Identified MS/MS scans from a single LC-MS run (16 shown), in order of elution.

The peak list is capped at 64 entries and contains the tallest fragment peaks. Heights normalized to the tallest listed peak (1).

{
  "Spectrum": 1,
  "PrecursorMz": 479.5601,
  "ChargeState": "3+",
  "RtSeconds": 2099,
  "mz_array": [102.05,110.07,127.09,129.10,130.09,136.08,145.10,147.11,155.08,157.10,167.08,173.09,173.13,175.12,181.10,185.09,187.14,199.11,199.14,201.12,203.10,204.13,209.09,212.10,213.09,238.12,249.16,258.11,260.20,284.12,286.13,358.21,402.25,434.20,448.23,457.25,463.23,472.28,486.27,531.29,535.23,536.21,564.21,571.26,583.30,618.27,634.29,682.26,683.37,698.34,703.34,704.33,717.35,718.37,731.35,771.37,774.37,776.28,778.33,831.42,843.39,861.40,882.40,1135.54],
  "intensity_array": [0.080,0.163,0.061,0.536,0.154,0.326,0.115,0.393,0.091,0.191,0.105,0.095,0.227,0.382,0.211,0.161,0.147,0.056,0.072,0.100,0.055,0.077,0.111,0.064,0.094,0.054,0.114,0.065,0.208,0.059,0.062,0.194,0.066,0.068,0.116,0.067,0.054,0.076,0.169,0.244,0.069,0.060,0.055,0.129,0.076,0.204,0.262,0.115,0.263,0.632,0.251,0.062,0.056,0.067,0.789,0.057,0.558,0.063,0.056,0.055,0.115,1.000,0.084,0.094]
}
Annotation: 102.05 (immonium E); 110.07 (immonium H); 129.10 (y1-H2O); 130.09 (y1-NH3); 145.10 (a2); 147.11 (y1); 155.08 (b2-H2O); 173.09 (b2); 284.12 (b3-H2O); 358.21 (y3); 683.37 (y6); 1135.54 (y10)
Proposed peptide: ATEGEEHPDLPNK 0.90
Bond coverage: 5 of 12; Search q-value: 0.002

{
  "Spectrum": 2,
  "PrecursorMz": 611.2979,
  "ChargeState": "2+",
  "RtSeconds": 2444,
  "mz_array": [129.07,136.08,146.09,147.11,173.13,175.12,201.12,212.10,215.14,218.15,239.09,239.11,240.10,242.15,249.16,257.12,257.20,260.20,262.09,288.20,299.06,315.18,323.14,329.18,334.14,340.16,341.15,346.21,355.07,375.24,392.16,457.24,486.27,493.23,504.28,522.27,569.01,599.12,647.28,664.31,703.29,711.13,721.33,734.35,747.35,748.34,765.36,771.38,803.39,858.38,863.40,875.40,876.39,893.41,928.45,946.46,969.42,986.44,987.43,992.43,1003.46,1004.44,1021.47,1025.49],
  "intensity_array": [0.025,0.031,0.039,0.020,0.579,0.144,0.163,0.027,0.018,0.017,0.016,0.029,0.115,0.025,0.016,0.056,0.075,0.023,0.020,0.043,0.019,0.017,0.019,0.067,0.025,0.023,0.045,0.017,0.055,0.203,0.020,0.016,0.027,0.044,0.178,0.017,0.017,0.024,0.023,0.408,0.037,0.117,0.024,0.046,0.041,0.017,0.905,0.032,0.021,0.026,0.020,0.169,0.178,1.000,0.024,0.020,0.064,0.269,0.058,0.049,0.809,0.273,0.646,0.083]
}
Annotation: 173.13 (a2); 175.12 (y1); 201.12 (b2); 242.15 (internal LQ); 257.12 (internal QQ); 262.09 (internal TC[+57.0215]); 288.20 (y2); 329.18 (b3); 375.24 (y3); 457.24 (b4); 486.27 (y4-H2O); 504.28 (y4); 647.28 (y5-NH3); 664.31 (y5); 747.35 (y6-H2O); 748.34 (y6-NH3); 765.36 (y6); 875.40 (y7-H2O); 876.39 (y7-NH3); 893.41 (y7); 1003.46 (y8-H2O); 1004.44 (y8-NH3); 1021.47 (y8)
Proposed peptide: SLQQTC[+57.0215]ESIR 0.99
Bond coverage: 8 of 9; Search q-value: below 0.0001

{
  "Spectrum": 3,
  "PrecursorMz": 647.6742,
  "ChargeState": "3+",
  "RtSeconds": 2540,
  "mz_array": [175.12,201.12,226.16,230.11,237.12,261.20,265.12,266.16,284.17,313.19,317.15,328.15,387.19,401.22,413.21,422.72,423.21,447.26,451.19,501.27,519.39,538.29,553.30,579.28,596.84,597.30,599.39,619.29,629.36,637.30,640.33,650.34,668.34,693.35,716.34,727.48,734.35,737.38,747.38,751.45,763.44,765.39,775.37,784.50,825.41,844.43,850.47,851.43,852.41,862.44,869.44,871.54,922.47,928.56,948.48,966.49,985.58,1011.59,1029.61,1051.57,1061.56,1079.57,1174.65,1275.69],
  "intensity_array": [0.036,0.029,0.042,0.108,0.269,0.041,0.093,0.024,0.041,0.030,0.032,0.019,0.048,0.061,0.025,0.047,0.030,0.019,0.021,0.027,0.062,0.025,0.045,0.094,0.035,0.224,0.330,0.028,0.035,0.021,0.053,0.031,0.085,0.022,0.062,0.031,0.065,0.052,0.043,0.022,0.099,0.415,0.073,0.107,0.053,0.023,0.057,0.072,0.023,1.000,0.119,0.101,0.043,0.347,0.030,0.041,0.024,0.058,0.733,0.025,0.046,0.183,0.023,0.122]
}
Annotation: 226.16 (internal PK); 230.11 (b2); 284.17 (y2); 313.19 (internal SPK); 317.15 (b3); 328.15 (internal PET); 413.21 (y3); 422.72 (y8-H2O++); 423.21 (y8-NH3++); 451.19 (internal PSEH); 538.29 (internal PETPL); 553.30 (internal PKPET); 579.28 (y5-H2O); 597.30 (y5); 619.29 (internal PAPSEH); 668.34 (y6); 747.38 (y7-H2O); 765.39 (y7); 844.43 (y8-H2O); 851.43 (b8-H2O); 852.41 (b8-NH3); 862.44 (y8); 869.44 (b8); 948.48 (b9-H2O); 966.49 (b9); 1061.56 (b10-H2O); 1079.57 (b10)
Proposed peptide: TQSPKPETPLPPAPSEHK 0.99
Bond coverage: 10 of 17; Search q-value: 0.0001
Apparently also in the isolation window: TYTGSGKPILTR/2 at m/z 647.36, with 175.12 (y1); 265.12 (b2); 599.39 (y5); 727.48 (y6); 784.50 (y7); 871.54 (y8); 928.56 (y9); 1029.61 (y10)

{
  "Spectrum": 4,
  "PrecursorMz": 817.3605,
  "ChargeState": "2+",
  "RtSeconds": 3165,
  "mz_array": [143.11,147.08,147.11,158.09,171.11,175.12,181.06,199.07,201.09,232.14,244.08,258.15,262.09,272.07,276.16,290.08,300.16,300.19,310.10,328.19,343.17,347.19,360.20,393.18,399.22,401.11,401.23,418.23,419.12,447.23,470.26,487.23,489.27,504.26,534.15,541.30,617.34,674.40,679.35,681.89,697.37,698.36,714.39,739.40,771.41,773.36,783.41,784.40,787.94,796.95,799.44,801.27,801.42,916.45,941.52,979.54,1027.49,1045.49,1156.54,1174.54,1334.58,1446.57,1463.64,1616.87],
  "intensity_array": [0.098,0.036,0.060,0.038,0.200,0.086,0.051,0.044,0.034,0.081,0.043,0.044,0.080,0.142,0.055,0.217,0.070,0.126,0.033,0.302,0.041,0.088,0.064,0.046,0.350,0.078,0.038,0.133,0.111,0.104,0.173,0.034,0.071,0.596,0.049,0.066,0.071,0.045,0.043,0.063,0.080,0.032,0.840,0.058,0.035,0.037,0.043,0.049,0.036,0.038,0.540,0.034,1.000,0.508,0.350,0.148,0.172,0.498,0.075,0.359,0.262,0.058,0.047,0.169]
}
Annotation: 158.09 (y1-NH3); 171.11 (b2); 175.12 (y1); 232.14 (y2); 258.15 (internal IGS); 262.09 (internal EC[+57.0215]-CO); 272.07 (internal EC[+57.0215]-H2O); 290.08 (internal EC[+57.0215]); 300.16 (b3); 360.20 (y3); 401.11 (internal EC[+57.0215]E-H2O); 419.12 (internal EC[+57.0215]E); 447.23 (y4); 487.23 (y5-NH3); 504.26 (y5); 534.15 (internal C[+57.0215]EED); 617.34 (y6); 697.37 (y7-NH3); 714.39 (y7); 783.41 (y8-H2O); 784.40 (y8-NH3); 801.42 (y8); 916.45 (y9); 1027.49 (y10-H2O); 1045.49 (y10); 1156.54 (y11-H2O); 1174.54 (y11); 1334.58 (y12)
Proposed peptide: GLEC[+57.0215]EEDSPIGSQGR 0.99
Bond coverage: 13 of 14; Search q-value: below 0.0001

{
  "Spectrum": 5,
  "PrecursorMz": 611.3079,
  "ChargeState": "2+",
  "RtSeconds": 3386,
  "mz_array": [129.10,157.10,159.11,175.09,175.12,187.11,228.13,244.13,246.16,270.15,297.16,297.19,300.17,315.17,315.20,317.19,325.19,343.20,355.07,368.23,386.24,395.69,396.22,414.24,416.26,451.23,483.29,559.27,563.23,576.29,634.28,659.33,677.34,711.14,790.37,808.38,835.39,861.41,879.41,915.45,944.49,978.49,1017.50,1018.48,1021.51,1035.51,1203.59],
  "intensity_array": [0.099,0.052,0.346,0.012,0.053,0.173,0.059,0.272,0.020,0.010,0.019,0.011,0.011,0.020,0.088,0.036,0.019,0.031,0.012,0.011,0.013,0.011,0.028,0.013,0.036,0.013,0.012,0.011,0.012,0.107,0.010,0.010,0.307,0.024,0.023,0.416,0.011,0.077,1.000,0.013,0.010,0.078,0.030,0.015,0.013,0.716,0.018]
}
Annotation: 129.10 (internal VG-CO); 157.10 (internal VG); 159.11 (a2); 175.12 (y1); 187.11 (b2); 228.13 (internal GVA); 244.13 (b3); 246.16 (y2); 300.17 (y3-NH3); 315.20 (a4); 317.19 (y3); 325.19 (b4-H2O); 343.20 (b4); 386.24 (a5); 395.69 (y7-H2O++); 396.22 (b5-H2O); 414.24 (b5); 416.26 (y4); 559.27 (y5-NH3); 576.29 (y5); 659.33 (y6-H2O); 677.34 (y6); 790.37 (y7-H2O); 808.38 (y7); 861.41 (y8-H2O); 879.41 (y8); 978.49 (y9); 1017.50 (y10-H2O); 1018.48 (y10-NH3); 1035.51 (y10)
Proposed peptide: SVGVAMTC[+57.0215]VAAR 0.99
Bond coverage: 10 of 11; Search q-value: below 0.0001

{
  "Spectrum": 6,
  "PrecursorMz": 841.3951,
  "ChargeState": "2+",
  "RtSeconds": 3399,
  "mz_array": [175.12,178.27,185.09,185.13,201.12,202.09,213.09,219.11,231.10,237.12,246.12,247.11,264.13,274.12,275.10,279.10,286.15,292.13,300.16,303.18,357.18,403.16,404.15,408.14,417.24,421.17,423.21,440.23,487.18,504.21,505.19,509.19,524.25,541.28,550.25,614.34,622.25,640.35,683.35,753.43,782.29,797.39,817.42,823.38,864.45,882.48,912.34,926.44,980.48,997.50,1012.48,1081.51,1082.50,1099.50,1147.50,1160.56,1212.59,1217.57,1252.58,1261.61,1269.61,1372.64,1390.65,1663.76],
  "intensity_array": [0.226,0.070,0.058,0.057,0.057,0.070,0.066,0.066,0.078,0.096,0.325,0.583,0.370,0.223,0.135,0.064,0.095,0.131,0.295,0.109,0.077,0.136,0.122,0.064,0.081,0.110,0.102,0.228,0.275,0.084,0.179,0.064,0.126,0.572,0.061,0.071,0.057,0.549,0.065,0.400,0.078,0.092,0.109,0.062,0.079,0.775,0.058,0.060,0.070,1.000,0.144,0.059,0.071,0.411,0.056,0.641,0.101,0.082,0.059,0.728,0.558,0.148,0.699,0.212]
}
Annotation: 175.12 (y1); 201.12 (internal VT); 213.09 (internal ET-H2O); 231.10 (internal ET); 264.13 (a2); 274.12 (b2-H2O); 275.10 (b2-NH3); 279.10 (internal YD); 286.15 (y2-NH3); 292.13 (b2); 303.18 (y2); 403.16 (b3-H2O); 408.14 (internal YDE); 421.17 (b3); 423.21 (y3-NH3); 440.23 (y3); 504.21 (b4-H2O); 505.19 (b4-NH3); 509.19 (internal ETYD); 524.25 (y4-NH3); 541.28 (y4); 640.35 (y5); 753.43 (y6); 782.29 (b6-H2O); 882.48 (y7); 980.48 (y8-NH3); 997.50 (y8); 1160.56 (y9); 1261.61 (y10); 1372.64 (y11-H2O); 1390.65 (y11)
Proposed peptide: QYETYDEIVTHQR 0.99
Bond coverage: 11 of 12; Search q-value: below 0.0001
Apparently also in the isolation window: IADLGISSQNHEIER/2 at m/z 841.43, with 185.13 (b2); 300.16 (b3); 417.24 (y3); 683.35 (y5); 797.39 (y6); 1012.48 (y8); 1099.50 (y9); 1212.59 (y10); 1269.61 (y11)

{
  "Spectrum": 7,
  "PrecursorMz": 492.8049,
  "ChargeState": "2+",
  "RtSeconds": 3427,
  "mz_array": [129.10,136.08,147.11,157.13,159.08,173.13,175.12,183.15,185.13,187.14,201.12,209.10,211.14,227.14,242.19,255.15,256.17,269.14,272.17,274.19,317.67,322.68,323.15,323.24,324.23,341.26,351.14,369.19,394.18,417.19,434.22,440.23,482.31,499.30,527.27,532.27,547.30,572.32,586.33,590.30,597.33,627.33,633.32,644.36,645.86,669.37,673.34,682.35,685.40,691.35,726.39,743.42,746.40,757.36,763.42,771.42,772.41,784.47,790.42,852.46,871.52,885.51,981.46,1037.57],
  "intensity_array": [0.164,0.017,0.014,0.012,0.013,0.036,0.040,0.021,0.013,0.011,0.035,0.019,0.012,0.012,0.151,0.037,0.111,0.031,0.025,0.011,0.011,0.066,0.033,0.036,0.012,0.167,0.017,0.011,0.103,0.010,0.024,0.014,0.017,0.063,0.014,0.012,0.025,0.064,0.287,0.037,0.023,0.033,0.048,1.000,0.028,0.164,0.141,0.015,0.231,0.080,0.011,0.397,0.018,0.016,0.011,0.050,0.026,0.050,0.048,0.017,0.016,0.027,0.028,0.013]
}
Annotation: 175.12 (y1); 211.14 (b4-NH3++); 242.19 (b2); 322.68 (y5++); 323.24 (b3-H2O); 324.23 (b3-NH3); 341.26 (b3); 417.19 (y3-NH3); 434.22 (y3); 547.30 (y4); 627.33 (y5-NH3); 644.36 (y5); 726.39 (y6-NH3); 743.42 (y6); 871.52 (y7)
Proposed peptide: LKVPIVC[+57.0215]R 0.98
Bond coverage: 6 of 7; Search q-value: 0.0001
Apparently also in the isolation window: AHNAPVTVVSLNPR/3 at m/z 492.28, with 209.10 (b2); 272.17 (y2); 323.15 (b3); 394.18 (b4); 499.30 (y4); 586.33 (y5); 590.30 (b6); 685.40 (y6); 691.35 (b7); 784.47 (y7); 790.42 (b8); 885.51 (y8)

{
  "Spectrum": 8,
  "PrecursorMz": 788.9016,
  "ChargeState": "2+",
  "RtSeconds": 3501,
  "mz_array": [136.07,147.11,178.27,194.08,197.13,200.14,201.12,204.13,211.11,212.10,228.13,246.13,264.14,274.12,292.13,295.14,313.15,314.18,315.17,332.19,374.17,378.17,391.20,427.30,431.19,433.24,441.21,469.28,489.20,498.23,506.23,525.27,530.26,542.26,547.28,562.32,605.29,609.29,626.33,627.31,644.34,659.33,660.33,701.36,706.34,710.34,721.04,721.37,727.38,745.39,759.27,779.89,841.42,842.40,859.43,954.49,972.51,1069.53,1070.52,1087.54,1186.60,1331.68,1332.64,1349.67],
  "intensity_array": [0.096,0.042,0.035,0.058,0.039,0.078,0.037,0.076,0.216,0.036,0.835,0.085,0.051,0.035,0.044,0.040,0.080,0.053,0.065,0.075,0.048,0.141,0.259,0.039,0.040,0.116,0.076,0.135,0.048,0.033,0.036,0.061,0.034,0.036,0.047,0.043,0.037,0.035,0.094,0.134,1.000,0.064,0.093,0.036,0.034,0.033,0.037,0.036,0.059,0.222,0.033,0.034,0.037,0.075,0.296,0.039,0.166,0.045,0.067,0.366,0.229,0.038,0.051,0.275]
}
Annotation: 136.07 (immonium Y); 147.11 (y1); 200.14 (a2); 204.13 (y2); 211.11 (b2-NH3); 212.10 (internal PN); 228.13 (b2); 264.14 (internal QY-CO); 292.13 (internal QY); 295.14 (internal NTP-H2O); 313.15 (internal NTP); 314.18 (y3-H2O); 315.17 (y3-NH3); 332.19 (y3); 374.17 (b3-NH3); 378.17 (internal YVD); 391.20 (b3); 433.24 (y4); 441.21 (internal PNTQ); 498.23 (internal PNTQG); 506.23 (internal QYVD); 530.26 (y5-NH3); 547.28 (y5); 605.29 (b5); 626.33 (y6-H2O); 627.31 (y6-NH3); 644.34 (y6); 727.38 (y7-H2O); 745.39 (y7); 779.89 (p-H2O++); 841.42 (y8-H2O); 842.40 (y8-NH3); 859.43 (y8); 972.51 (y9); 1069.53 (y10-H2O); 1070.52 (y10-NH3); 1087.54 (y10); 1186.60 (y11); 1332.64 (y12-NH3); 1349.67 (y12)
Proposed peptide: VQYVDINTPNTQGK 0.99
Bond coverage: 12 of 13; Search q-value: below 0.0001

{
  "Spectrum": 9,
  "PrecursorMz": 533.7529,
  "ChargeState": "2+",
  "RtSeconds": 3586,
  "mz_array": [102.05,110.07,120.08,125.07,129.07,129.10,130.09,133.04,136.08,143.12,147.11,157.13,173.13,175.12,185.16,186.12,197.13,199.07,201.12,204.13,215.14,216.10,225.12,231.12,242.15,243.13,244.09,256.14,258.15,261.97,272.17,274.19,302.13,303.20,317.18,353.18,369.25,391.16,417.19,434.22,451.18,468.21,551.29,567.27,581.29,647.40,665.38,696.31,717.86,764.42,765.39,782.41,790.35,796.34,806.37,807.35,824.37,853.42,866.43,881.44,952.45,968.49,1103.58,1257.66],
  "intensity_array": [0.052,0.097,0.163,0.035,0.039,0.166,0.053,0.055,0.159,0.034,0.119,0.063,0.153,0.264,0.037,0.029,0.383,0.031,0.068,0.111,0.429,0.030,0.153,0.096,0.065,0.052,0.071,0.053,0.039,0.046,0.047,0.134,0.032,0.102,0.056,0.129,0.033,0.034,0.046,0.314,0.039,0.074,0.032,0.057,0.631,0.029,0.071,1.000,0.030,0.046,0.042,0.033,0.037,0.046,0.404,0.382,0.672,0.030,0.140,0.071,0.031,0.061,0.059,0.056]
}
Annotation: 120.08 (immonium F); 133.04 (immonium C(cam)); 175.12 (y1); 215.14 (a2); 216.10 (internal QD-CO); 225.12 (b2-H2O); 242.15 (internal LQ); 243.13 (b2); 244.09 (internal QD); 274.19 (y2); 353.18 (b3-H2O); 391.16 (internal QDF); 417.19 (y3-NH3); 434.22 (y3); 468.21 (b4-H2O); 581.29 (y4); 696.31 (y5); 806.37 (y6-H2O); 807.35 (y6-NH3); 824.37 (y6)
Proposed peptide: ELQDFC[+57.0215]VR 0.99
Bond coverage: 6 of 7; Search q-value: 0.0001

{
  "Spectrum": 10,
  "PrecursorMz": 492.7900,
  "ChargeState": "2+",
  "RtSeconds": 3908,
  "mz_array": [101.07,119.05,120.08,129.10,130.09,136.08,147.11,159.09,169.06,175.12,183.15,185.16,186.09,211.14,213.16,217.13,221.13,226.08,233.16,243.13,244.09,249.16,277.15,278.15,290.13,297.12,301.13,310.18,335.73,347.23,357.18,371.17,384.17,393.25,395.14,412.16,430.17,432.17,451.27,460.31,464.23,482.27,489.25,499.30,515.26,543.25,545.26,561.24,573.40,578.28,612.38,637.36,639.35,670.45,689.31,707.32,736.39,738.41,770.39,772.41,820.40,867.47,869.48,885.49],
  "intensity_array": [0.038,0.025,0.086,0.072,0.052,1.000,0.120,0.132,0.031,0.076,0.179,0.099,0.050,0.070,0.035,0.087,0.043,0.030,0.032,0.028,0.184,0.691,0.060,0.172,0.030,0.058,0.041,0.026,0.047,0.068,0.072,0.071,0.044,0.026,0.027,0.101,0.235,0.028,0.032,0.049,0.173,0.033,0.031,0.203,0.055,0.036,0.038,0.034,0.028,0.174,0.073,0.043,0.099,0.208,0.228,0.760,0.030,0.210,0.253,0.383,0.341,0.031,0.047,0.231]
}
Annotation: 129.10 (y1-H2O); 130.09 (y1-NH3); 147.11 (y1); 169.06 (b2-H2O); 297.12 (b3-H2O); 335.73 (y6++); 347.23 (y3); 460.31 (y4); 573.40 (y5); 670.45 (y6)
Proposed peptide: EGQPLLSLK 0.90
Bond coverage: 5 of 8; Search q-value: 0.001
Apparently also in the isolation window: YIENWMK/2 at m/z 492.24, with 277.15 (b2); 278.15 (y2); 464.23 (y3); 578.28 (y4); 707.32 (y5); 820.40 (y6)

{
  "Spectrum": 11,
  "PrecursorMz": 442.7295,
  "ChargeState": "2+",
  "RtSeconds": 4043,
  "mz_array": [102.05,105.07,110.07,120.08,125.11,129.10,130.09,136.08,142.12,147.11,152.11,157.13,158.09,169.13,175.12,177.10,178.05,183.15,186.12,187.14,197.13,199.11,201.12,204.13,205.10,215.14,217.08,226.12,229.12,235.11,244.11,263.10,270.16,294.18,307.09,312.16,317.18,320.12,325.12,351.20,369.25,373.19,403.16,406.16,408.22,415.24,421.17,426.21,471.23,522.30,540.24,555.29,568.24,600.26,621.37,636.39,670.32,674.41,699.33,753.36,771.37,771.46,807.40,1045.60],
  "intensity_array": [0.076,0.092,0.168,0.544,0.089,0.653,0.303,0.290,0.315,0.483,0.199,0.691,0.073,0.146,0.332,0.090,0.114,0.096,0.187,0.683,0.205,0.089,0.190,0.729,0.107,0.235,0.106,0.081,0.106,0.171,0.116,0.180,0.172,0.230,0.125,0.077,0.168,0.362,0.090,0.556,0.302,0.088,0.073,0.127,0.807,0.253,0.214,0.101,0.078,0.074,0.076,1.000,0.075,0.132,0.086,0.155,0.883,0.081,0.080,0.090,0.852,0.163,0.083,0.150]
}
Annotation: 120.08 (immonium F); 129.10 (y1-H2O); 130.09 (y1-NH3); 147.11 (y1); 177.10 (internal FG-CO); 186.12 (y2-H2O); 187.14 (a2); 197.13 (b2-H2O); 204.13 (y2); 205.10 (internal FG); 215.14 (b2); 217.08 (internal TD); 235.11 (internal DF-CO); 263.10 (internal DF); 312.16 (b3-H2O); 320.12 (internal DFG); 351.20 (y3); 408.22 (y4); 421.17 (internal TDFG); 555.29 (y5); 670.32 (y6); 753.36 (y7-H2O); 771.37 (y7)
Proposed peptide: LTDFGFGK 0.99
Bond coverage: 7 of 7; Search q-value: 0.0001

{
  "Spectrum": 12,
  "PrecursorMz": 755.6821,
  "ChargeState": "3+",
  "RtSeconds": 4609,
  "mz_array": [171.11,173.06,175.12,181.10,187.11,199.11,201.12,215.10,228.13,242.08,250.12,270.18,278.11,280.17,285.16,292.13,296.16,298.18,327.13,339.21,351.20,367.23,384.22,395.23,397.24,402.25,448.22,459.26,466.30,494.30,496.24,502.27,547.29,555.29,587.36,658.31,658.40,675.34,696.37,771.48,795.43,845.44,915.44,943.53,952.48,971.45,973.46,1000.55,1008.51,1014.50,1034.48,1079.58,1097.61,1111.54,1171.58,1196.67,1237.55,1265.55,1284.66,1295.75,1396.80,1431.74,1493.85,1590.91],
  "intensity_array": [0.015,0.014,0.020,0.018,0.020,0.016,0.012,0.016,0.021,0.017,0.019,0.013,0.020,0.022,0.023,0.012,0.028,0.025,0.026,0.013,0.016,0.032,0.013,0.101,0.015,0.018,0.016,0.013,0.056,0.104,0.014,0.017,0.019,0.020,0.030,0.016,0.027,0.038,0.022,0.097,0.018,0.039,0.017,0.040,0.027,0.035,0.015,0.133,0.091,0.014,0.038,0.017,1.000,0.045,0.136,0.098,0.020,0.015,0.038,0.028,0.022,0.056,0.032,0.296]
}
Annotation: 173.06 (b2); 242.08 (b3-H2O); 459.26 (y4); 496.24 (y8-NH3++); 845.44 (y7); 1008.51 (y8); 1171.58 (y9); 1284.66 (y10); 1431.74 (y11)
Proposed peptide: DGSTDDSGVFLYYTERPQSK 0.90
Bond coverage: 7 of 19; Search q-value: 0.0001

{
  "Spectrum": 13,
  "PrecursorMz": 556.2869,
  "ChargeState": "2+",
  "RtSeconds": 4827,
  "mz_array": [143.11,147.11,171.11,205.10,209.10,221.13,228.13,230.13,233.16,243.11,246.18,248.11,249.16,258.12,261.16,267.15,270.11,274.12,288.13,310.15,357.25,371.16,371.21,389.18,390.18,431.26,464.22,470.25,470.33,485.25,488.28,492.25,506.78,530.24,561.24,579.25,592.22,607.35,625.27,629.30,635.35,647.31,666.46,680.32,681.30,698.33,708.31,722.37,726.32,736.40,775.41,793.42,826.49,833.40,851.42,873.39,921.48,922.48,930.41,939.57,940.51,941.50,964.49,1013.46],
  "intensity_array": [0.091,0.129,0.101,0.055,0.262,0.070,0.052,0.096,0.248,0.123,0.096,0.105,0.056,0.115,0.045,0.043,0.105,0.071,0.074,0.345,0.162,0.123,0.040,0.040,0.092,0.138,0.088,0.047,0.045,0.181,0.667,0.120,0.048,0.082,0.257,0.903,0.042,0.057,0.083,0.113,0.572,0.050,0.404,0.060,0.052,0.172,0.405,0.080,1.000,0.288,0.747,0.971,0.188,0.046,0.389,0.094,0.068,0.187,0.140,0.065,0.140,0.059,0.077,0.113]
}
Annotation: 147.11 (y1); 233.16 (a2); 261.16 (b2); 607.35 (y5); 722.37 (y6); 833.40 (y7-H2O); 851.42 (y7); 964.49 (y8)
Proposed peptide: FIEDFEALK 0.90
Bond coverage: 5 of 8; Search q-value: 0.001
Apparently also in the isolation window: HATPGDFFGTFGGQVK/3 at m/z 555.94, with 209.10 (b2); 246.18 (y2); 310.15 (b3); 431.26 (y4); 464.22 (b5); 488.28 (y5); 579.25 (b6); 635.35 (y6); 726.32 (b7); 793.42 (y8); 930.41 (b9)

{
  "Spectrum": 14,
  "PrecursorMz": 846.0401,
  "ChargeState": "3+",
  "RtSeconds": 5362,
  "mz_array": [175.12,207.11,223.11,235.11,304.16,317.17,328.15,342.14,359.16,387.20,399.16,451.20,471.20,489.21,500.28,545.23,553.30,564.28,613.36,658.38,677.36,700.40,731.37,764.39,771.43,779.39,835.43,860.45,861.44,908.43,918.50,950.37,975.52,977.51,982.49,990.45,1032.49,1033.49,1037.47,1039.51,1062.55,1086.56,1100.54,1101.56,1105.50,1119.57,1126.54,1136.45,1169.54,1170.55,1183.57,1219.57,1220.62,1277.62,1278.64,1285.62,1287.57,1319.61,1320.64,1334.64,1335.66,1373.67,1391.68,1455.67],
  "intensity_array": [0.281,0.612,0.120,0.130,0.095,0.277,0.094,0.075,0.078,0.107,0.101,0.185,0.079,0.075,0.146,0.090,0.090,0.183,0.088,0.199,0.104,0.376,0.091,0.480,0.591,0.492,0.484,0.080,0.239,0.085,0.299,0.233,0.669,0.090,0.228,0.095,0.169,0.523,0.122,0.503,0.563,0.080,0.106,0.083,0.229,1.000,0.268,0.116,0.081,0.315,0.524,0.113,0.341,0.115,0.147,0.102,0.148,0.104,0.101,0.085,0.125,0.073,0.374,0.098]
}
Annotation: 359.16 (b3); 553.30 (y5); 779.39 (y7); 908.43 (y8); 950.37 (b8); 1037.47 (y9); 1136.45 (b9); 1287.57 (y11)
Proposed peptide: DKDEEEGFWLSYEEPETAAYK 0.90
Bond coverage: 8 of 20; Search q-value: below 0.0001

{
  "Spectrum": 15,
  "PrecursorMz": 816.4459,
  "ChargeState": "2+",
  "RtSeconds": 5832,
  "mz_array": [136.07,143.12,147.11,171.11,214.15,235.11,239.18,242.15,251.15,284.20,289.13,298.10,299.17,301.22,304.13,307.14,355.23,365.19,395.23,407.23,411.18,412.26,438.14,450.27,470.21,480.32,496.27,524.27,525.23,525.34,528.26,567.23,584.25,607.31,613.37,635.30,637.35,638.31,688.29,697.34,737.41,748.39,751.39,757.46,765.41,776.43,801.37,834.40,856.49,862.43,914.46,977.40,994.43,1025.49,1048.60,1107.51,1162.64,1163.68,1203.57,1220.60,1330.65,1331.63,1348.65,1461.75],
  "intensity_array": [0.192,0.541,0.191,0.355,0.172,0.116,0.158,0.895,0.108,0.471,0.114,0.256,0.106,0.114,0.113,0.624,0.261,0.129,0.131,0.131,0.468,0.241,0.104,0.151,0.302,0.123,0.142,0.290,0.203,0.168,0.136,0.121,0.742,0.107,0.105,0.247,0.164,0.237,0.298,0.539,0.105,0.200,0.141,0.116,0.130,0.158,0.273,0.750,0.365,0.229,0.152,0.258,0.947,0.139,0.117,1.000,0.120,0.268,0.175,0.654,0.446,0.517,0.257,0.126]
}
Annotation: 147.11 (y1); 235.11 (b2); 304.13 (b3-H2O); 407.23 (y3); 856.49 (y8); 1163.68 (y11)
Proposed peptide: AYSFPPIPPVGVPYK 0.90
Bond coverage: 5 of 14; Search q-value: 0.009
Apparently also in the isolation window: GIIQLLC[+57.0215]HLNYC[+57.0215]K/2 at m/z 816.42, with 171.11 (b2); 284.20 (b3); 307.14 (y2); 412.26 (b4); 470.21 (y3); 525.34 (b5); 584.25 (y4); 697.34 (y5); 834.40 (y6); 994.43 (y7); 1048.60 (b9); 1107.51 (y8); 1162.64 (b10); 1348.65 (y10)

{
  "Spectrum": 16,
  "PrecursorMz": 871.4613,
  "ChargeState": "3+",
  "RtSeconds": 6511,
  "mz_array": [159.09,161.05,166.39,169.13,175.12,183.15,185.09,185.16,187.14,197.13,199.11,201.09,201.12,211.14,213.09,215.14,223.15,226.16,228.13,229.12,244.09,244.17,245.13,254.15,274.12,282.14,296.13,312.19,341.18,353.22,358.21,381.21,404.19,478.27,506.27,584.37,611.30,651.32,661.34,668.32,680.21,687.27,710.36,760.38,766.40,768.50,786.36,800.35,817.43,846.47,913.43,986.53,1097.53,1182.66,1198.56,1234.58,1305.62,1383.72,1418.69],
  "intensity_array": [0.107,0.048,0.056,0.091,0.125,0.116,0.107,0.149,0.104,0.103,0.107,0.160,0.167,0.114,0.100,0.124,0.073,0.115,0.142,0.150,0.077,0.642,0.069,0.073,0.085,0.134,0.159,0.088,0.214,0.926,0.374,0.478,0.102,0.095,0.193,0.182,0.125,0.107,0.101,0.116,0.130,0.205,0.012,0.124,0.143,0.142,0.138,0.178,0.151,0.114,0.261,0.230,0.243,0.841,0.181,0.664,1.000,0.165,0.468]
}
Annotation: 226.16 (y2-H2O); 244.17 (y2); 254.15 (a3); 282.14 (b3); 296.13 (internal TGH); 312.19 (internal TPL); 341.18 (y3-NH3); 353.22 (a4); 358.21 (y3); 381.21 (b4); 506.27 (internal PLTGH); 584.37 (y5); 611.30 (b6); 768.50 (y7); 817.43 (y14++); 1383.72 (y12)
Proposed peptide: [-17.0265]-QGLVETPLTGHISDFEHAILINPK 0.90
Bond coverage: 9 of 23; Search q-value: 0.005

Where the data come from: Sample details: organism: Cuerna striata; material: spermatostyles (pooled from several males); extract: SDS-PAGE gel slice, in-gel tryptic digest; fraction: gel slice 2. The peptides result from digestion with trypsin. Acquired on Orbitrap Fusion Lumos.